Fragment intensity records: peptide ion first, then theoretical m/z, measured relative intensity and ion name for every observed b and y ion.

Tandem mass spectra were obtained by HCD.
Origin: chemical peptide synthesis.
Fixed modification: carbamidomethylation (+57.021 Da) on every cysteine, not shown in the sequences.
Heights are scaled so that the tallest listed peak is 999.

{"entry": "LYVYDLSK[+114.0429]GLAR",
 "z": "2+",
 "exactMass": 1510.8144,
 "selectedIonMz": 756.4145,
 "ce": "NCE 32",
 "mz": [1398.738, 1235.674, 1136.606, 973.543, 858.516, 745.432, 699.872, 658.399, 654.313, 618.341, 568.807, 487.275, 429.761, 416.262, 376.223, 359.240, 277.155, 246.156, 175.119],
 "height": [40, 460, 999, 639, 410, 470, 30, 140, 40, 60, 100, 30, 40, 210, 170, 30, 969, 80, 80],
 "annotation": ["y11", "y10", "y9", "y8", "y7", "y6", "y11++", "y5", "b5", "y10++", "y9++", "y8++", "y7++", "y4", "b3", "y3", "b2", "y2", "y1"]}

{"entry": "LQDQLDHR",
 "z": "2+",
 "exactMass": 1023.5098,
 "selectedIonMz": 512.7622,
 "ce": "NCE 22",
 "mz": [911.433, 850.405, 783.374, 713.346, 668.347, 598.320, 540.289, 485.235, 456.220, 427.205, 392.191, 357.177, 334.677, 312.178, 242.150, 175.119],
 "height": [40, 80, 999, 160, 210, 60, 120, 70, 350, 140, 130, 170, 20, 460, 569, 90],
 "annotation": ["y7", "b7", "y6", "b6", "y5", "b5", "y4", "b4", "y7++", "y3", "y6++", "b3", "y5++", "y2", "b2", "y1"]}

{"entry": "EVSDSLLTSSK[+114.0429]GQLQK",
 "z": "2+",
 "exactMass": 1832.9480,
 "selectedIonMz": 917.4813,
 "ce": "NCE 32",
 "mz": [1605.844, 1518.812, 1403.785, 1316.753, 1203.669, 1090.585, 989.537, 902.505, 845.425, 815.473, 744.377, 631.293, 573.336, 545.796, 518.209, 431.177, 388.255, 316.150, 275.171, 229.118, 147.113],
 "height": [80, 50, 100, 110, 609, 999, 589, 290, 30, 140, 40, 120, 330, 30, 100, 50, 120, 80, 80, 130, 110],
 "annotation": ["y14", "y13", "y12", "y11", "y10", "y9", "y8", "y7", "b8", "y6", "b7", "b6", "y5", "y9++", "b5", "b4", "y3", "b3", "y2", "b2", "y1"]}

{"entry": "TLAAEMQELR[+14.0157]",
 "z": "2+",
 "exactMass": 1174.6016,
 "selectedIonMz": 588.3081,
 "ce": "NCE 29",
 "mz": [961.477, 890.440, 819.403, 690.360, 559.320, 537.784, 486.256, 481.242, 445.724, 431.261, 410.205, 357.213, 302.219, 286.176, 215.139, 189.135],
 "height": [999, 460, 340, 280, 150, 20, 20, 40, 20, 70, 20, 50, 70, 230, 509, 50],
 "annotation": ["y8", "y7", "y6", "y5", "y4", "y9++", "b5", "y8++", "y7++", "y3", "y6++", "b4", "y2", "b3", "b2", "y1"]}

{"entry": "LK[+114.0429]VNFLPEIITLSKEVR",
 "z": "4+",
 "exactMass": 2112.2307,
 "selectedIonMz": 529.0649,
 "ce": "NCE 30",
 "mz": [1187.699, 1058.657, 945.573, 832.489, 829.493, 731.441, 716.409, 642.880, 618.357, 594.353, 569.341, 531.325, 529.832, 473.290, 455.298, 428.922, 416.748, 403.230, 358.708, 356.229, 274.187, 175.119],
 "height": [20, 70, 120, 180, 50, 60, 480, 999, 90, 70, 70, 20, 120, 30, 10, 250, 30, 20, 20, 10, 60, 20],
 "annotation": ["y10", "y9", "y8", "y7", "b6", "y6", "b5", "y11++", "y5", "y10++", "b4", "y4", "y9++", "y8++", "b3", "y11+++", "y7++", "y3", "b5++", "b2", "y2", "y1"]}

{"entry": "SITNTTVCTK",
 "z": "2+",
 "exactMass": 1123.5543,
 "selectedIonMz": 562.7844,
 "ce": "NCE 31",
 "mz": [924.445, 823.398, 709.355, 608.307, 517.262, 507.260, 462.726, 416.214, 408.191, 302.171, 248.160, 201.123, 147.113],
 "height": [999, 340, 480, 330, 30, 250, 40, 10, 440, 120, 90, 529, 90],
 "annotation": ["y8", "y7", "y6", "y5", "b5", "y4", "y8++", "b4", "y3", "b3", "y2", "b2", "y1"]}

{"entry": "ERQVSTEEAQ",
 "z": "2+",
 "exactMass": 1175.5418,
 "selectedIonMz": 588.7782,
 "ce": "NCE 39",
 "mz": [1030.480, 959.443, 830.400, 701.358, 600.310, 513.278, 414.210, 351.182, 286.151, 218.114, 147.076],
 "height": [110, 639, 470, 140, 120, 150, 100, 10, 100, 350, 999],
 "annotation": ["b9", "b8", "b7", "b6", "b5", "b4", "b3", "b6++", "b2", "y2", "y1"]}

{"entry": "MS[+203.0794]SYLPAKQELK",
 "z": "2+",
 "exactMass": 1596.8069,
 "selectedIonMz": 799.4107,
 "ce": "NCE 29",
 "mz": [1176.662, 1089.630, 926.567, 813.483, 716.430, 645.393, 588.835, 545.319, 517.298, 463.787, 407.245, 260.197, 147.113],
 "height": [80, 70, 160, 999, 20, 50, 140, 20, 40, 10, 20, 110, 70],
 "annotation": ["y10", "y9", "y8", "y7", "y6", "y5", "y10++", "y9++", "y4", "y8++", "y7++", "y2", "y1"]}